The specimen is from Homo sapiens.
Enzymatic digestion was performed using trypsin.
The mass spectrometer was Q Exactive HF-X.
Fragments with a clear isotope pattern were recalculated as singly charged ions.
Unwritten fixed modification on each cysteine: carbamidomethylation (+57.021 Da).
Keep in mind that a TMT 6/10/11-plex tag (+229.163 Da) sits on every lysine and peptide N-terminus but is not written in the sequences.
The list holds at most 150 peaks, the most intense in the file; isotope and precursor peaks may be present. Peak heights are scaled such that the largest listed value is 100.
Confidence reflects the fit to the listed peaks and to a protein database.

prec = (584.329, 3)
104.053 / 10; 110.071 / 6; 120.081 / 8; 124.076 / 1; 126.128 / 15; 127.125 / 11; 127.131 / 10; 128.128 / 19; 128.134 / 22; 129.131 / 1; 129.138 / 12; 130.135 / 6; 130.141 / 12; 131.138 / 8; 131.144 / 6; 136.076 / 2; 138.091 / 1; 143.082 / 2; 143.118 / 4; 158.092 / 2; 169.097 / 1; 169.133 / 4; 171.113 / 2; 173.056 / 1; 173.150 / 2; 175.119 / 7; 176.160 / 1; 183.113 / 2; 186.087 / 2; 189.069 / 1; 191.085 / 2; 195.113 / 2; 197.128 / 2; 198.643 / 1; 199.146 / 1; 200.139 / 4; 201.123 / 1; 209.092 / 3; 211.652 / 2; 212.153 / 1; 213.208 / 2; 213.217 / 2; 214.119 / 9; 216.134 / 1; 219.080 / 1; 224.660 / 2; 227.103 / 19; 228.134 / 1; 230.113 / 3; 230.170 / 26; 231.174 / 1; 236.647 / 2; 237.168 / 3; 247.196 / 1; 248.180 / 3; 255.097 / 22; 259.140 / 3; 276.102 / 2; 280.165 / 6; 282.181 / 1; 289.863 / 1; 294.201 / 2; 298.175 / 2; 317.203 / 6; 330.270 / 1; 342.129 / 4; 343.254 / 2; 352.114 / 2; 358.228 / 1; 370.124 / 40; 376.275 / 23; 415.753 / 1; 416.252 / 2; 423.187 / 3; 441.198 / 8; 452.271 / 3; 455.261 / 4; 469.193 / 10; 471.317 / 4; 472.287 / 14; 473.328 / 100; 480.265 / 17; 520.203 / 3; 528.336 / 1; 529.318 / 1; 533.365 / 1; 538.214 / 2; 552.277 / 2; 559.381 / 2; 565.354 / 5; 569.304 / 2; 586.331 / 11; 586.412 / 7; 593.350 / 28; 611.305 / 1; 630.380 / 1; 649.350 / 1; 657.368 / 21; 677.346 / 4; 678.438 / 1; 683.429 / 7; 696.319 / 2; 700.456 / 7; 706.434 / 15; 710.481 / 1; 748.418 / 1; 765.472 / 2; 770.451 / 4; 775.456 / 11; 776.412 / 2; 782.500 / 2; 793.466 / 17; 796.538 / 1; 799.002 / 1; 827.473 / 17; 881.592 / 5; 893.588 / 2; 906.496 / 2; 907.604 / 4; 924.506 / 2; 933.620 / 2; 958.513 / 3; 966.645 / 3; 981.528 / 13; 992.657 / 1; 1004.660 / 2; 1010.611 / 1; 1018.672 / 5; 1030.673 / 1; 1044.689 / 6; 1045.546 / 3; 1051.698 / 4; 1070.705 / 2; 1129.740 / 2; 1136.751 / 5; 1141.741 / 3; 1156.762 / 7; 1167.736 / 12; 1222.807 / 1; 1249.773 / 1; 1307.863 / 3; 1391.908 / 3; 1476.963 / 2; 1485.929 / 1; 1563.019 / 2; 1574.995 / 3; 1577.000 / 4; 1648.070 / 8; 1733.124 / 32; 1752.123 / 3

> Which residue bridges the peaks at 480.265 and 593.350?
Subtraction gives 113.085, which matches the residue mass of leucine or isoleucine (L/I) (113.084).

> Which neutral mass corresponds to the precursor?
Using (m/z − 1.00728) × 3, the mass is 1749.965 Da.

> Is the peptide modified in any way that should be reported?
Negative.

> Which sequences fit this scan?
SYLLSMGIANPVTR
Estimated confidence: firm

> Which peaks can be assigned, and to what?
mz,ion
104.053,M immonium
126.128,reporter ion
127.125,reporter ion
127.131,reporter ion
128.128,reporter ion
128.134,reporter ion
129.131,reporter ion
129.138,reporter ion
130.135,reporter ion
130.141,reporter ion
131.138,reporter ion
131.144,reporter ion
136.076,Y immonium
158.092,y1-NH3+
175.119,y1+
228.134,y4-NH3++
230.170,intact tag
231.174,intact tag iso1
236.647,y4++
259.140,y2-NH3+
276.102,int. SMG
280.165,int. PVT-H2O
298.175,int. PVT
317.203,b1+
452.271,a2+
455.261,y4-NH3+
472.287,y4+
480.265,b2+
565.354,a3+
569.304,y5-NH3+
586.331,y5+
593.350,b3+
657.368,y6+
678.438,a4+
706.434,b4+
765.472,a5+
770.451,y7+
775.456,b5-H2O+
793.466,b5+
827.473,y8+
906.496,b6-H2O+
924.506,b6+
958.513,y9+
981.528,b7+
1045.546,y10+

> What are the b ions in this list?
b1, b2, b3, b4, b5, b6 and b7.